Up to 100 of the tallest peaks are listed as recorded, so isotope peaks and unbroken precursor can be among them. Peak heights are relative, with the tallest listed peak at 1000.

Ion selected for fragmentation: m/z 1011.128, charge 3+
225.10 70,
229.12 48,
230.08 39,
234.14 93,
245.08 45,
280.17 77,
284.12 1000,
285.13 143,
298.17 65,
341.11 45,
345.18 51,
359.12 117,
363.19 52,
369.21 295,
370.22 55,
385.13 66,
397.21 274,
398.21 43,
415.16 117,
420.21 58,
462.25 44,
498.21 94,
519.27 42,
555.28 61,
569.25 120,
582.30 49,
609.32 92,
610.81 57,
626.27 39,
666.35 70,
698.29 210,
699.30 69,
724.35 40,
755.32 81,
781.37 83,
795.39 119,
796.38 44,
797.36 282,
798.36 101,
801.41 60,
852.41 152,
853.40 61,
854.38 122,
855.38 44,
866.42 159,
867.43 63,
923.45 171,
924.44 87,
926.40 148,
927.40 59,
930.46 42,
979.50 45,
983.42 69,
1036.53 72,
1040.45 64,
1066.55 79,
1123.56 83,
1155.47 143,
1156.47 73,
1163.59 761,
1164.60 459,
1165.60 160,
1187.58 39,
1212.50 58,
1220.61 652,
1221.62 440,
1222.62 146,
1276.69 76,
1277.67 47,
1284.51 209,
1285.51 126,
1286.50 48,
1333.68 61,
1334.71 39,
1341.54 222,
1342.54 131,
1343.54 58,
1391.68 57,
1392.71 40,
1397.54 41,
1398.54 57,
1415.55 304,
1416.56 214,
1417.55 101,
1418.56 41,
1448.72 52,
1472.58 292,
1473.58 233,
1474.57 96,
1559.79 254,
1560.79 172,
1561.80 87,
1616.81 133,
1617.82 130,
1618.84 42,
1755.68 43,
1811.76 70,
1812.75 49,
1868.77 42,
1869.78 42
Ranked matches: {"SHC(cam)IAEVENDEMPADLPSLAAD(cam)FVESK": "doubtful", "SHC(cam)IAEVENDE(cam)MPADLPSLAADFVESK": "doubtful", "SHC(cam)IAEVENDEMPAD(cam)LPSLAADFVESK": "doubtful"}
Assignments, assuming the first:
225.10: b2
234.14: y2
280.17: int. LPS-H2O
284.12: int. PAD
285.13: int. PAD 13C
298.17: int. LPS
341.11: int. END-H2O
345.18: y3-H2O
359.12: int. END
363.19: y3
369.21: int. PSLA
370.22: int. PSLA 13C
385.13: b3
397.21: int. PADL
398.21: int. PADL 13C
415.16: int. MPAD
462.25: y4
498.21: b4
569.25: b5
609.32: y5
610.81: y11^2
698.29: b6
699.30: b6 13C
781.37: y6
797.36: b7
798.36: b7 13C
852.41: y7
853.40: y7 13C
923.45: y8
924.44: y8 13C
926.40: b8
927.40: b8 13C
1036.53: y9
1040.45: b9
1123.56: y10
1155.47: b10
1156.47: b10 13C
1220.61: y11
1221.62: y11 13C
1222.62: y11 13C2
1284.51: b11
1285.51: b11 13C
1286.50: b11 13C2
1333.68: y12
1397.54: b12-H2O
1398.54: b12-NH3
1415.55: b12
1416.56: b12 13C
1417.55: b12 13C2
1418.56: b12 13C3
1448.72: y13
1616.81: y15
1617.82: y15 13C
1811.76: b16
1812.75: b16 13C

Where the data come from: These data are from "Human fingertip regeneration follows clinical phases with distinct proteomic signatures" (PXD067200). Sampled organism(s): Homo sapiens. Wound fluid proteins separated by gel; gel regions excised, reduced, alkylated, in-gel trypsin digested; retention time peptide standards spiked; nano-LC with trap column, 90 min gradient; Q Exactive HF data-dependent acquisition, label-free. Experimental condition: material: wound fluid; clinical group: fingertip amputation wound; treatment: silicone finger cap. Protein cleavage by trypsin. The mass spectrometer was Q Exactive HF.